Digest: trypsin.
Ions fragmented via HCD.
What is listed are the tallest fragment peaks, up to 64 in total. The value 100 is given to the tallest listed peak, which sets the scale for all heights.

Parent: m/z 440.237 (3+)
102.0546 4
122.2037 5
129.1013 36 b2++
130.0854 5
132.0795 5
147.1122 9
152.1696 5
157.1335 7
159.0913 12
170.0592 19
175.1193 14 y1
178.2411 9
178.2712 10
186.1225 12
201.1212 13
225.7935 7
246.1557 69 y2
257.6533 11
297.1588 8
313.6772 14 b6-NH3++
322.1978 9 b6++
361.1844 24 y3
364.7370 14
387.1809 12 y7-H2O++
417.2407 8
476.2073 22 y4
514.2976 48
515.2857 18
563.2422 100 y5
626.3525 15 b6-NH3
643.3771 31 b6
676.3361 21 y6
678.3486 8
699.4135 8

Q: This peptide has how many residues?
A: Residues: 12.

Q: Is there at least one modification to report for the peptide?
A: Negative.

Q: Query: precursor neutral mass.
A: Mass (neutral) 1317.689 Da, computed as (m/z − 1.00728) × 3.

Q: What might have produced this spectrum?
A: KKTGLDISDDAR
Conf.: 99%
Other contenders: none

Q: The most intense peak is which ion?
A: The peak at m/z 563.2422 comes from y5, that is, the last 5 residues (SDDAR), charge 1+.

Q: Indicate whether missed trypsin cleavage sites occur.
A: Yes, 2; the enzyme did not cut after K1 and K2.